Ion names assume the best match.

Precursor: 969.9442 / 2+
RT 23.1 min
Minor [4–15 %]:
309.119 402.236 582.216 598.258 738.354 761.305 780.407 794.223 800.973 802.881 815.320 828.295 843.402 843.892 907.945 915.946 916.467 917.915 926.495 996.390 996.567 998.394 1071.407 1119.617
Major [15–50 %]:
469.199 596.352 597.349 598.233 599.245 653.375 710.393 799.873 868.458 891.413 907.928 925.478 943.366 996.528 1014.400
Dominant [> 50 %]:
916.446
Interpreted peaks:
- y6+, 596.352
- y7+ +G, 653.375
- y8+ +G, 710.393
- y10+ +GT, 868.458
- y11+ +G, 925.478
- y12+ +A, 996.528
- y17++, 799.873
- y18++ +S, 843.402
- b5+, 469.199
- b6+ +E, 598.258
- b9+ +SEE, 943.366
- b10+ +A, 1014.400
- b11+ +G, 1071.407
- b10-H2O+, 996.390
Match: (pyro)-QAASQESEEAGGTGGPPAGVR (prob. 99%)
Molecular formula: C78H123N25O33 | Calculated monoisotopic mass: 1937.8715 Da | Precursor error: +1.2 ppm | Share of listed intensity explained: 37% | Order not shown by the fragments: Q1-A3, S7-E9, G12-T13, P16-R21

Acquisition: The sample originates from Homo sapiens. Proteins were subjected to digestion with trypsin. Instrument | autoflex.